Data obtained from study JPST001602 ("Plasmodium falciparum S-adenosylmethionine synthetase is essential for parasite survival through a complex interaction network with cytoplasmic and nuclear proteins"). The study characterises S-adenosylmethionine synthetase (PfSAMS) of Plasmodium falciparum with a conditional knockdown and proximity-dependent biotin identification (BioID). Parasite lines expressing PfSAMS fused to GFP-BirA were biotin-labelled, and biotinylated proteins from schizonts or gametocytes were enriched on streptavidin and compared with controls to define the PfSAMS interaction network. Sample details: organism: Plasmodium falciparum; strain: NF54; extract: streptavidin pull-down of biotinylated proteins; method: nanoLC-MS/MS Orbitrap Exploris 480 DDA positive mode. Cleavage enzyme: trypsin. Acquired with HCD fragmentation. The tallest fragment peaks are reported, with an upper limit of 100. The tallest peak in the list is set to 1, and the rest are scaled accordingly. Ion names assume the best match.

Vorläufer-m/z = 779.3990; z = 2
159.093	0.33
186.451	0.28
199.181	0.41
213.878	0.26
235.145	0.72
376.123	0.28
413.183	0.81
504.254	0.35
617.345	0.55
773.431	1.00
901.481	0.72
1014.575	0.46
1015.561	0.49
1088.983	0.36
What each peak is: {"y4": 504.254, "y5 +L": 617.345, "y7 +GV": 773.431, "y8 +Q": 901.481, "y9 +I": 1014.575, "b4": 413.183}
Potential peptides:
1. [-17.0265]-QGFPMIQGVLTNNR [strong]
Elemental formula: C68H108N20O20S
Bonds covered: 6 of 13
Order not fixed by the main ion series: Q1-P4, G8-V9, T11-R14